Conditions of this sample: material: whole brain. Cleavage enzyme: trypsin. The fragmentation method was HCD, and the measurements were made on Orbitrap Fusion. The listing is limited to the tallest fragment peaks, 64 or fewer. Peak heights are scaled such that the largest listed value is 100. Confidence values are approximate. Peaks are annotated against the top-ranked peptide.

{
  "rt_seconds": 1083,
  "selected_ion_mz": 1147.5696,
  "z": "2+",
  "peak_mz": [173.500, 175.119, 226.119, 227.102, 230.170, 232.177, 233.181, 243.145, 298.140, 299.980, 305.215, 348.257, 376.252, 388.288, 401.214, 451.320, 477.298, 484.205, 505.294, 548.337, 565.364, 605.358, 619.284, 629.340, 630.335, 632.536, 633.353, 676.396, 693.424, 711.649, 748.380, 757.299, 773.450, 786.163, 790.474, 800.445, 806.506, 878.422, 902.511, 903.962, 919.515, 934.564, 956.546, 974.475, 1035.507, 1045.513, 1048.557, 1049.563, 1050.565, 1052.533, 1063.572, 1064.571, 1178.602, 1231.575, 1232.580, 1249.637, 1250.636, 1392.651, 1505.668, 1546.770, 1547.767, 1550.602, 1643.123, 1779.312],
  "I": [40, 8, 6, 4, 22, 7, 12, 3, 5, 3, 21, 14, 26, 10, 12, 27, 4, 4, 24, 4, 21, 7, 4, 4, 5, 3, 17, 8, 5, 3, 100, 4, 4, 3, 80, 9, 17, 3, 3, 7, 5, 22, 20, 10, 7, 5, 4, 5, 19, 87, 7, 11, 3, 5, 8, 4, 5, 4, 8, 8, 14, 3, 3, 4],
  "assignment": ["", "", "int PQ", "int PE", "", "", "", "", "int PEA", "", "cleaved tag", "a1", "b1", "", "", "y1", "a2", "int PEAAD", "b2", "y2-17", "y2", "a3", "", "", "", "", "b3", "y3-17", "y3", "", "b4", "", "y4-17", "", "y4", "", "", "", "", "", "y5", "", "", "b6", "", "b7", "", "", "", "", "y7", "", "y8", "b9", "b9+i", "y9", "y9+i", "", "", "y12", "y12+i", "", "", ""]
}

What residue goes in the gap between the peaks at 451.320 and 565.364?
The gap amounts to 114.044; the matching residue is asparagine (N) at residue mass 114.043.

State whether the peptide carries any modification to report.
Yes, the peptide is modified: a TMTpro tag on the N-terminus and a TMTpro tag on K16.

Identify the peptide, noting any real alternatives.
[TMTpro]-AEQDPEAADSGEPQNK[TMTpro] (prob. 0.99)